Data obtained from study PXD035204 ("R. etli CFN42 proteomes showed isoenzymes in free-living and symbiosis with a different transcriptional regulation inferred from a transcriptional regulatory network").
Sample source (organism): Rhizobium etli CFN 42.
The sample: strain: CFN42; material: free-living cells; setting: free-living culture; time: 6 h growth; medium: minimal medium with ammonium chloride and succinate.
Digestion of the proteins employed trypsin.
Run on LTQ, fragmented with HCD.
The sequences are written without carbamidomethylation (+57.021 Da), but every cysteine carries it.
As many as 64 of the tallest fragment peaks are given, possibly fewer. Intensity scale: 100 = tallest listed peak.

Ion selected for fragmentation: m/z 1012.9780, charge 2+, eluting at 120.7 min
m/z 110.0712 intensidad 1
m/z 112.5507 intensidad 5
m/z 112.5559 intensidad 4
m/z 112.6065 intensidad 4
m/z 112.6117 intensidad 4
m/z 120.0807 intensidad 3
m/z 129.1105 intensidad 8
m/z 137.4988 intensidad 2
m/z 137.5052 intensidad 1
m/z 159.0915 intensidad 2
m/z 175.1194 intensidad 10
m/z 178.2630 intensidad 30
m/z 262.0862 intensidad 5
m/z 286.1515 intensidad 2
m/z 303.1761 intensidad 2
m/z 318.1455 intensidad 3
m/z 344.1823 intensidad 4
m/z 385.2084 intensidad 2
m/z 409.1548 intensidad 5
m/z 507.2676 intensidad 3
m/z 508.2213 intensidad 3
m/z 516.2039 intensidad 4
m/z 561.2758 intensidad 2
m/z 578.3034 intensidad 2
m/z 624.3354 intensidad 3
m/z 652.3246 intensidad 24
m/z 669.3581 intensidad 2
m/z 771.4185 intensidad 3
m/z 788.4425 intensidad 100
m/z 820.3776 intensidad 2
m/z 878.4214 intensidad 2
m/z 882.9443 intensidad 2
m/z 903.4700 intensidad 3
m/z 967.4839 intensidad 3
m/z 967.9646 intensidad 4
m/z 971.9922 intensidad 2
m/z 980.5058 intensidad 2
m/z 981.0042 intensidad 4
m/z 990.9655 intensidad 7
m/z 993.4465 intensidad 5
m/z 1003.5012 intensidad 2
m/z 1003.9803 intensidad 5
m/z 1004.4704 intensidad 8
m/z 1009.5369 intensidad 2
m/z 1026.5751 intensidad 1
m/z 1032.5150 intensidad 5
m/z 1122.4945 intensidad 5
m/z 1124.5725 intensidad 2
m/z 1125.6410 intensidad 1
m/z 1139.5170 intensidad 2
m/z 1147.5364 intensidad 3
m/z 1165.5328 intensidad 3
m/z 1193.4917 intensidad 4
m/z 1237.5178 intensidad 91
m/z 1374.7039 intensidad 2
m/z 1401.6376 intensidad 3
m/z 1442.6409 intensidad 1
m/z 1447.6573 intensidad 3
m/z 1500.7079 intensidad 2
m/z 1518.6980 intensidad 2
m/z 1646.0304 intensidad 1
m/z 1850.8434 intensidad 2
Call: TCFVVDRDEDPIAGFQR
Estimated probability: 99%
PTMs: only the fixed ones
Error: -0.4 ppm
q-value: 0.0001
Source protein: Hypothetical conserved protein (RHE_CH02924, Q2K645)
Organism: Rhizobium etli
Observed mass: 2023.941 Da
Order not shown by the fragments: T1-C2, V5-D6, P11-I12, G14-F15
Assignments: [(120.0807, "F immonium"), (175.1194, "y1"), (262.0862, "b2"), (286.1515, "y2-NH3"), (303.1761, "y2"), (409.1548, "b3"), (507.2676, "y4"), (508.2213, "b4"), (516.2039, "int. DRDE"), (561.2758, "y5-NH3"), (578.3034, "y5"), (652.3246, "y11^2+"), (771.4185, "y7-NH3"), (788.4425, "y7"), (878.4214, "b7"), (903.4700, "y8"), (993.4465, "b8"), (1003.9803, "parent-H2O^2+"), (1004.4704, "parent-NH3^2+"), (1032.5150, "y9"), (1122.4945, "b9"), (1147.5364, "y10"), (1237.5178, "b10"), (1401.6376, "y12-NH3"), (1447.6573, "b12"), (1518.6980, "b13"), (1850.8434, "b16")]